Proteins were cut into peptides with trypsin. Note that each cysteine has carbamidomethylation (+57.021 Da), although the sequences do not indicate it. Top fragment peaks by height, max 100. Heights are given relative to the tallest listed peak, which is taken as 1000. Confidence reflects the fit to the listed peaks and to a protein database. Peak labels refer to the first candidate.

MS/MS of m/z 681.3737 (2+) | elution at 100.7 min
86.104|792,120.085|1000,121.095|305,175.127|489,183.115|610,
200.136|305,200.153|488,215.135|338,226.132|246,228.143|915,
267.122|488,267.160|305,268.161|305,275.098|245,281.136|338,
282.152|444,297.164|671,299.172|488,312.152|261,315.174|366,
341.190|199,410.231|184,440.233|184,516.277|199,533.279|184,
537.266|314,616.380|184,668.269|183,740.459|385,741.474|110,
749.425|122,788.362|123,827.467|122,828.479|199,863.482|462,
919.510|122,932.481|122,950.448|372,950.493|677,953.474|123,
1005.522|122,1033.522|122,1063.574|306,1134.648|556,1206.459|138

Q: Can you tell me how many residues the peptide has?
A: Number of residues: 13.

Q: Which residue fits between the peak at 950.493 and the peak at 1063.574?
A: The separation is 113.081, consistent with leucine or isoleucine (L/I) at residue mass 113.084.

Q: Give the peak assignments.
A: 200.136 a2, 228.143 b2, 282.152 b3-NH3, 299.172 b3, 537.266 y4, 749.425 y6, 863.482 y8, 932.481 y9-H2O, 950.493 y9, 1063.574 y10, 1134.648 y11

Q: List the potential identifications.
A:
  NLALSGGLVFSQR (confident)

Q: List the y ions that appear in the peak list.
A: y4, y6, y8, y9, y10 and y11.